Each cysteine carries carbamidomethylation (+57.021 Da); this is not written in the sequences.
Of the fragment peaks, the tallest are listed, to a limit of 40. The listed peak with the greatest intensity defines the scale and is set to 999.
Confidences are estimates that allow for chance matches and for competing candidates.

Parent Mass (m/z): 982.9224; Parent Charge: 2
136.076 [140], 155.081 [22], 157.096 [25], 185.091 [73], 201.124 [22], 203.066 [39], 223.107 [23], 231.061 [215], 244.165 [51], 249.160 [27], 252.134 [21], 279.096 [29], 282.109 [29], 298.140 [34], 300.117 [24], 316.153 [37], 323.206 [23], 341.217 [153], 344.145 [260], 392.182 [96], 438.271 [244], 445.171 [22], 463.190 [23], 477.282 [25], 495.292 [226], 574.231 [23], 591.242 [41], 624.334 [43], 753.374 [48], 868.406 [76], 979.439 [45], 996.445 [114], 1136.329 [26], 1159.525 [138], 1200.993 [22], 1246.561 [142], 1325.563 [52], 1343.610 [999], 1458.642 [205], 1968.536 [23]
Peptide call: DDLYDPSYQDEEGPPPK (0.99)
Mods: none; Chemical formula: C86H121N19O34; Calculated monoisotopic mass: 1963.8323 Da; Precursor mass error: -1.1 ppm; Organism: Rattus norvegicus; Observed mass: 1963.830 Da
Identified fragments: y2 244.17 | y3 341.22 | y4 438.27 | y5 495.29 | y6 624.33 | y7 753.37 | y8 868.41 | y10 1159.53 | y11 1246.56 | y12 1343.61 | y13 1458.64 | b2 231.06 | b3 344.15 | y3-H2O 323.21 | y9-NH3 979.44 | a2 203.07 | a3 316.15 | int GP 155.08 | int PS-CO 157.10 | int PS 185.09 | int GPP 252.13 | int YD 279.10 | int DPS-H2O 282.11 | int DPS 300.12 | int DLY 392.18 | int PSYQD 591.24 | imm. Y 136.08

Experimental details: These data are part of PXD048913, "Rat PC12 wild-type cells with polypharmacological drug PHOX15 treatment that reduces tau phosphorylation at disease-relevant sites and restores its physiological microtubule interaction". Organism: Rattus norvegicus. Proteins were cut into peptides with trypsin. The mass spectrometer used for acquisition was Q Exactive.